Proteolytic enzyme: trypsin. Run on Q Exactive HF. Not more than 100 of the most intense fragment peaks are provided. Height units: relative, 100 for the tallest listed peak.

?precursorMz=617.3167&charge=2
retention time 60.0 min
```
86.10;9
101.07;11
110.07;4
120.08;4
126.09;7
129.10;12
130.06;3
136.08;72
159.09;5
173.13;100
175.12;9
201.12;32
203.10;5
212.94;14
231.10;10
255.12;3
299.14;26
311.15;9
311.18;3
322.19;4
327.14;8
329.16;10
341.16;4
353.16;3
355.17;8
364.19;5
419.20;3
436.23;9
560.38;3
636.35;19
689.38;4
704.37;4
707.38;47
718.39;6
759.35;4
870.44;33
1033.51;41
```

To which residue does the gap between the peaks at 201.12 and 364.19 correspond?
Gap 163.07: tyrosine (Y), residue mass 163.06.

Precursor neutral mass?
Applying (m/z − 1.00728) × 2 yields 1232.619 Da.

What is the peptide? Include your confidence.
#1 TVYYASLNFR (confidence 99%)

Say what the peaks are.
imm(L/I) 86.10
imm(F) 120.08
imm(Y) 136.08
a2 173.13
y1 175.12
b2 201.12
y2 322.19
b3 364.19
y3-NH3 419.20
y3 436.23
y5 636.35
y6 707.38
y7 870.44
y8 1033.51

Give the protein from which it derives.
Fatty acid synthase (FASN, P49327), residues 1565 to 1574.

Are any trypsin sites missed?
Missed cleavages: none.